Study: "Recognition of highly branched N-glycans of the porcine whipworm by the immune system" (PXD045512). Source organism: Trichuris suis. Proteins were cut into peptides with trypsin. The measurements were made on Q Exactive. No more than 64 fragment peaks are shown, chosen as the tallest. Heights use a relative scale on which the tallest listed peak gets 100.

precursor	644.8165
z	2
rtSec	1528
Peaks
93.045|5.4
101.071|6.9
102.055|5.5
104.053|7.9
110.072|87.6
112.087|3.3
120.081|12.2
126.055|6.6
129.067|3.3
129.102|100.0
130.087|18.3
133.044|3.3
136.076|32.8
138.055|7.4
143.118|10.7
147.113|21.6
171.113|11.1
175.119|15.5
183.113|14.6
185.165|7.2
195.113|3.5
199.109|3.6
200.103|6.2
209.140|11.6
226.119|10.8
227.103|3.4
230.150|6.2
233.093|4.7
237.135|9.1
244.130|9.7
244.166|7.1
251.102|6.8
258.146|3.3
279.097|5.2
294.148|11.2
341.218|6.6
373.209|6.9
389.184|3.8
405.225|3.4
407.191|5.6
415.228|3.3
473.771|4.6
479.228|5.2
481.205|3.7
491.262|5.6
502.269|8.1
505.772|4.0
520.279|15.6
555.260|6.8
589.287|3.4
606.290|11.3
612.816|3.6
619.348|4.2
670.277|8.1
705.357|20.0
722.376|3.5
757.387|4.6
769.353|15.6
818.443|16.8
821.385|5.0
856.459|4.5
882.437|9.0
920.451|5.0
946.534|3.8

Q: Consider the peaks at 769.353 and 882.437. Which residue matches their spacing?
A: Peak-to-peak difference 113.084; matches leucine or isoleucine (L/I), residue mass 113.084.

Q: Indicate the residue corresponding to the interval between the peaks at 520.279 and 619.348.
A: The gap is 99.069, which matches valine (V), residue mass 99.068.

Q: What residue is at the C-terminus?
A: The residue is lysine (K).

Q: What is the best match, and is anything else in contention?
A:
* YDKLVDNFM(+15.99)K (0.99)

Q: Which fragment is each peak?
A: 104.05 imm(M), 120.08 imm(F), 129.10 y1-H2O, 130.09 y1-NH3, 136.08 imm(Y), 147.11 y1, 230.15 y2-CH4SO, 251.10 a2, 279.10 b2, 294.15 y2, 389.18 b3-H2O, 407.19 b3, 473.77 y8-CH4SO++, 491.26 y4-CH4SO, 502.27 b4-H2O, 505.77 y8++, 520.28 b4, 555.26 y4, 606.29 y5-CH4SO, 612.82 precursor-CH4SO++, 619.35 b5, 670.28 y5, 705.36 y6-CH4SO, 769.35 y6, 818.44 y7-CH4SO, 882.44 y7, 946.53 y8-CH4SO

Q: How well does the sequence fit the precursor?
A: Calculated m/z: 644.8157; error: +1.2 ppm.

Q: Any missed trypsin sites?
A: Missed sites: 1, after K3.

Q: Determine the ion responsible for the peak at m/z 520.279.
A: Peak at m/z 520.279, assigned b4: the first 4 residues (YDKL), charge 1+.

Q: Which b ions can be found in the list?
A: b2, b3, b4 and b5.